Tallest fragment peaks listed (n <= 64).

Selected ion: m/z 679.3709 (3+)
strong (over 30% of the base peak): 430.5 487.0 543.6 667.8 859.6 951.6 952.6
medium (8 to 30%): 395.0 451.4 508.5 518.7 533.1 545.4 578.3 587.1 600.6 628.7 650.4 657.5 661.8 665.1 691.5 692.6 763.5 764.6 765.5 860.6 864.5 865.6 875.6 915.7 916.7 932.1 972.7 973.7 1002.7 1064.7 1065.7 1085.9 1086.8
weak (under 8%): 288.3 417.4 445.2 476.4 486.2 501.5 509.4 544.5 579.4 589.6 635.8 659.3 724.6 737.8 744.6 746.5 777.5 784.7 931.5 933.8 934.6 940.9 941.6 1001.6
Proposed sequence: (tmtpro)-SADLPAIISTW(diox)QELR
Probability: 90%
Chemical formula: C84[13C]7H147N21[15N]2O29; Calculated monoisotopic mass: 2035.0911 Da; Intensity explained: 62%; Taxon: Homo sapiens; Precursor neutral mass: 2035.091 Da; Residues whose order the peaks leave open: S1-L4, L14-R15
Peaks accounted for:
288.3: y2 +LR
417.4: y3 +E
545.4: y4 +Q
763.5: y5 +W(diox)
864.5: y6 +T
951.6: y7 +S
476.4: y7 2+
1064.7: y8 +I
533.1: y8 2+
589.6: y9 2+ +I
691.5: b4
395.0: b5 2+ +P
859.6: b6 +A
430.5: b6 2+
972.7: b7 +I
487.0: b7 2+
1085.9: b8 +I
543.6: b8 2+
587.1: b9 2+ +S
934.6: y7-NH3
628.7: b10-H2O 2+
692.6: b4 13C
764.6: y5 13C
860.6: b6 13C
865.6: y6 13C
952.6: y7 13C
973.7: b7 13C

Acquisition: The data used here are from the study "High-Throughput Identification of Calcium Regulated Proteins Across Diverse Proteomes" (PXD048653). Sample species: Homo sapiens. Cleaved with trypsin. Mass spectrometer Orbitrap Eclipse, fragmentation CID. Fragment masses are of low resolution, good to about 0.5 m/z.